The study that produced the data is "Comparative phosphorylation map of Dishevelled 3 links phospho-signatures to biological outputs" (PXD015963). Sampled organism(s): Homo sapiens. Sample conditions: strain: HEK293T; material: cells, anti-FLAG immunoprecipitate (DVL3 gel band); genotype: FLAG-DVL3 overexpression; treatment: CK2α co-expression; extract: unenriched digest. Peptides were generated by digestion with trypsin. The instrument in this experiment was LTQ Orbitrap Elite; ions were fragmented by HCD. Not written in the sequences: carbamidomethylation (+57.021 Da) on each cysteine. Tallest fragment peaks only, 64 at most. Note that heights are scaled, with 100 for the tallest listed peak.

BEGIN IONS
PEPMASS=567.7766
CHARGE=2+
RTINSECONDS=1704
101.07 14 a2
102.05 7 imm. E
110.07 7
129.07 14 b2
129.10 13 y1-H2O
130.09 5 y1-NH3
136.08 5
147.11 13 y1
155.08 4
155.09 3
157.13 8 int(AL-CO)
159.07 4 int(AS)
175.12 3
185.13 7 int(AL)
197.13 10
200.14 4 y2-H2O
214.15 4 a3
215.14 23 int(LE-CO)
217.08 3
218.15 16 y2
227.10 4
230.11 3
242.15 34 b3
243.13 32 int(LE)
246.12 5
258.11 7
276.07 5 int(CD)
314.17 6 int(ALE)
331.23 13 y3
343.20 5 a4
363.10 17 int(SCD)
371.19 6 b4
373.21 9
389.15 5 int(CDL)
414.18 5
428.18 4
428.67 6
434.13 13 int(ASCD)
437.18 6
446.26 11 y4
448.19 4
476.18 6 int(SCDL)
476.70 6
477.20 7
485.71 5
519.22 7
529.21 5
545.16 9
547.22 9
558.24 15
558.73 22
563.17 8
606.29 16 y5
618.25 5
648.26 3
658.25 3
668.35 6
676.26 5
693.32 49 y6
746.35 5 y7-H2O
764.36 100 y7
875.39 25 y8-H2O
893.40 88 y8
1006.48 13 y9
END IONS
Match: GALEASCDLAK
Confidence in the match: high, 99%
Modifications: only the fixed ones | Molecular formula: C46H79N13O18S | Calculated monoisotopic mass: 1133.5387 Da | Mass error: -0.0 ppm | Matched intensity: 74% | Cleavages seen: 9 of 10 | Protein: Ribonucleoside-diphosphate reductase large subunit (RRM1, P23921) | Location: 538-548 | Measured neutral mass: 1133.539 Da | Cleavage: one end was not made by the enzyme | Order not shown by the fragments: G1-A2